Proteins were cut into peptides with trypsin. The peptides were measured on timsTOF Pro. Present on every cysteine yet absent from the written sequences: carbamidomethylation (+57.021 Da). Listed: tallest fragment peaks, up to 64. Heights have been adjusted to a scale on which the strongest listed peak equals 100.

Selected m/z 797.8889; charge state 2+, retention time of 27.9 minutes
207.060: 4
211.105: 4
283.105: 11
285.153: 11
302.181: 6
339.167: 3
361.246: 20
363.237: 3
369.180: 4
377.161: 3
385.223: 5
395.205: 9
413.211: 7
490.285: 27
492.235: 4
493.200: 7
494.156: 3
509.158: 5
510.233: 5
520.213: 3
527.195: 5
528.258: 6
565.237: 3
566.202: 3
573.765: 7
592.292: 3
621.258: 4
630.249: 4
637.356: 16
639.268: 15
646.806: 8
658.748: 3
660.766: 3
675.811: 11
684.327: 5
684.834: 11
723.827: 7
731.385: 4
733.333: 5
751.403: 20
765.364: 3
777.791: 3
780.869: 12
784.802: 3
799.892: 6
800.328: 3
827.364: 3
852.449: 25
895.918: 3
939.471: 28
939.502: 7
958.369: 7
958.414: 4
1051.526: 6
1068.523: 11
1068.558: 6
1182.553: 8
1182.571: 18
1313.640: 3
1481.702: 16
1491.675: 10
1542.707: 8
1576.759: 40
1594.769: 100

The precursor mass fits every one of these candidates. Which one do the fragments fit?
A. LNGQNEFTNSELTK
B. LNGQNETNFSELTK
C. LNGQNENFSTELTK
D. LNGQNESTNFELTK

D, which is LNGQNESTNFELTK. Counting the matched b and y ions gives 9 for A, 9 for B, 9 for C and 13 for D.

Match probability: 99%
Peak labels: 361.246 [y3 +LTK]; 490.285 [y4 +E]; 637.356 [y5 +F]; 751.403 [y6 +N]; 852.449 [y7 +T]; 939.471 [y8 +S]; 1068.523 [y9 +E]; 1182.571 [y10 +N]; 684.327 [y12²⁺ +GQ]; 1481.702 [y13 +N]; 285.153 [b3 +LNG]; 413.211 [b4 +Q]; 958.414 [b9]; 646.806 [y11-H2O²⁺]; 675.811 [y12-NH3²⁺]; 211.105 [b2-NH3]; 395.205 [b4-H2O]; 510.233 [b5-NH3]; 639.268 [b6-NH3]; 827.364 [b8-NH3]; 385.223 [a4]; 1594.769 [precursor]